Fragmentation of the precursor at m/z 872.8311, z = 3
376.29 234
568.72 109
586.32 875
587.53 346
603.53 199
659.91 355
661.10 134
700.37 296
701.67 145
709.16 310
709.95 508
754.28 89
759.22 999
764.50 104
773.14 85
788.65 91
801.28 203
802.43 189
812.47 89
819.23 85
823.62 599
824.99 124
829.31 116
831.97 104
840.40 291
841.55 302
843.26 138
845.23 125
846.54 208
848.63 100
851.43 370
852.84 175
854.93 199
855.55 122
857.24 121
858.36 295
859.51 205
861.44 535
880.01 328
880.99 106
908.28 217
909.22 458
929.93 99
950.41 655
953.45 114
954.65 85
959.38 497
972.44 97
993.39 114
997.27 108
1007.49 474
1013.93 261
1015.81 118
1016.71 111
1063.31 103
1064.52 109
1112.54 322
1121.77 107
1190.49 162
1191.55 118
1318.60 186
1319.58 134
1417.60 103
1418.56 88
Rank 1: (+229.16)-AVFNGLN(+0.98)QMIVVELGTNPLK(+229.16) (45%); or (+229.16)-AVFN(+0.98)GLNQMIVVELGTNPLK(+229.16) (45%); or (+229.16)-AVFNGLNQ(+0.98)MIVVELGTNPLK(+229.16) (10%)
Same sequence; the site is what is uncertain.
Observed mass: 2615.471 Da
Fragment annotation, assuming the first: y(1) (376.29); y(3) (586.32); b(10)++ (659.91); b(11)++ (709.16); b(12)++ (759.22); y(5) (801.28); b(13)++ (823.62); y(6)-H2O (840.40); y(6) (858.36); y(6) iso1 (859.51); b(14)++ (880.01); b(15)++ (908.28); y(15)++ or b(16)-H2O++ (950.41); y(7)-H2O (953.45); y(7)-H2O iso1 (954.65); b(16)++ (959.38); b(18)++ (1064.52); b(10) (1318.60); b(10) iso1 (1319.58); b(11) (1417.60); b(11) iso1 (1418.56)

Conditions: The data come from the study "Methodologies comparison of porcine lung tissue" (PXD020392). Source species: Sus scrofa domesticus. Sample conditions: material: lung tissue; tmt mix: control and hydrogen sulfide inhalation lung samples; fraction: fraction 4. The protein sample was treated with trypsin for digestion. The peptide ions were fragmented by CID; the mass spectrometer was Orbitrap Fusion Lumos. Fragment m/z values are accurate only to about 0.5.